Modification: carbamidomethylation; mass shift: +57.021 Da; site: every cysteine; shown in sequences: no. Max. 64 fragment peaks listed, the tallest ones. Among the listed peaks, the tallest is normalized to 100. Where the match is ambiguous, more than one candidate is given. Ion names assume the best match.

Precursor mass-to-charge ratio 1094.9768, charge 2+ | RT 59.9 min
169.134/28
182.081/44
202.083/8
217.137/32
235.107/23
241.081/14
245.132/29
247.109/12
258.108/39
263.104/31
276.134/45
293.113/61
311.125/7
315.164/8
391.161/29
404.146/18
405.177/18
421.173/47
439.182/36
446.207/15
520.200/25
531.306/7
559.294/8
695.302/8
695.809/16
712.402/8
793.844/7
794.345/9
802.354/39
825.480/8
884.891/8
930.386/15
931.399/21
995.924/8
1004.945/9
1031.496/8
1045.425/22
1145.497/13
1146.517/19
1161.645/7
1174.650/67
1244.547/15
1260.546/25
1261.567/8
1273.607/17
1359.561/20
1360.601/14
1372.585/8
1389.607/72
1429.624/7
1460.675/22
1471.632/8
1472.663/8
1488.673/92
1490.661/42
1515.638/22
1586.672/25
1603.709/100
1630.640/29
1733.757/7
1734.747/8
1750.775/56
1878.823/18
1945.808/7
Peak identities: y1 +Y = 182.081, y2 +E = 311.125, y3 +Q = 439.182, y12 = 1515.638, y13 +D = 1630.640, b2 +LM = 245.132, b4 +SN = 446.207, b5 +L = 559.294, b9 = 1031.496, b10 +D = 1146.517, b11 +N = 1260.546, b12 +E = 1389.607, b12^2+ = 695.302, b13 +V = 1488.673, b14 +D = 1603.709, b14^2+ = 802.354, b15 +F = 1750.775, b16 +Q = 1878.823, y2-H2O = 293.113, y3-H2O = 421.173, b12-NH3 = 1372.585, b13-NH3 = 1471.632, b14-NH3 = 1586.672, b14-NH3^2+ = 793.844, b15-NH3 = 1733.757, b16-NH3^2+ = 931.399, b17-NH3^2+ = 995.924, a2 = 217.137, a13 = 1460.675, int SN = 202.083, int DF-CO = 235.107, int QE = 258.108, int DF = 263.104, int FQ = 276.134, int SNL = 315.164, int DFQ = 391.161, int FQE = 405.177, int DFQE = 520.200, b14-NH3^2+ isotope = 794.345, b15-NH3 isotope = 1734.747
Leading candidate: LMSNLDSNRDNEVDFQEY
Est. probability: 99%
Modified residues: none
Chemical formula: C91H137N25O36S
Theoretical neutral mass: 2187.9379 Da
Mass error: +0.5 ppm
Explained intensity: 74%
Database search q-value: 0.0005
From protein: Protein S100-A4 (S100A4, P26447)
Protein's organism: Homo sapiens
Observed mass: 2187.939 Da
Cleavage: one end was not made by the enzyme
Order not fixed by the main ion series: L1-M2, S3-N4, S7-R9

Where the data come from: In terms of species, the sample is from Homo sapiens. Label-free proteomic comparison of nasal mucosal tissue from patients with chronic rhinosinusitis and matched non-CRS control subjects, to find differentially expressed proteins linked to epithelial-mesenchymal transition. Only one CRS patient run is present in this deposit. Recorded for this sample: material: nasal mucosa tissue; clinical group: chronic rhinosinusitis. Proteolytic enzyme: trypsin. Measured on Q Exactive HF (HCD).